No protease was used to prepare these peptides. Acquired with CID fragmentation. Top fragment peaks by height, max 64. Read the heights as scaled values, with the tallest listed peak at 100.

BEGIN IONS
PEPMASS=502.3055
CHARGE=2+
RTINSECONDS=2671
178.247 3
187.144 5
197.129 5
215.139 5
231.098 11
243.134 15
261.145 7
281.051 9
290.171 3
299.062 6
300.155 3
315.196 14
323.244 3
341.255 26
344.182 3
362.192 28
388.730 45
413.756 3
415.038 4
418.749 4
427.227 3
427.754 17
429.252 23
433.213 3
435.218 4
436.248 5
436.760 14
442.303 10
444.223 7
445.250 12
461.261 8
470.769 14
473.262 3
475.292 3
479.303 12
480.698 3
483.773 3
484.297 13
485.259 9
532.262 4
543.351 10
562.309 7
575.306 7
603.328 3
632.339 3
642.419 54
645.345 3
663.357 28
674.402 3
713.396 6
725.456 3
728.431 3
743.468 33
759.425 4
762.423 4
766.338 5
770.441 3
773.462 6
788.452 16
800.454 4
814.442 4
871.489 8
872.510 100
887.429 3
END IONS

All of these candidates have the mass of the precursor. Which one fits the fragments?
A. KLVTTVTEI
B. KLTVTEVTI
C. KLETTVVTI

A

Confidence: 99%
Fragment matches: int(TE) at 231.10, y(2)-H2O at 243.13, y(2) at 261.15, b(3)-H2O at 323.24, b(3) at 341.26, y(3)-H2O at 344.18, y(3) at 362.19, b(8)-H2O++ at 427.75, b(8)++ at 436.76, b(4) at 442.30, y(4) at 461.26, b(5) at 543.35, y(5) at 562.31, b(6) at 642.42, y(6)-H2O at 645.35, y(6) at 663.36, b(7)-H2O at 725.46, b(7) at 743.47, y(7) at 762.42, b(8) at 872.51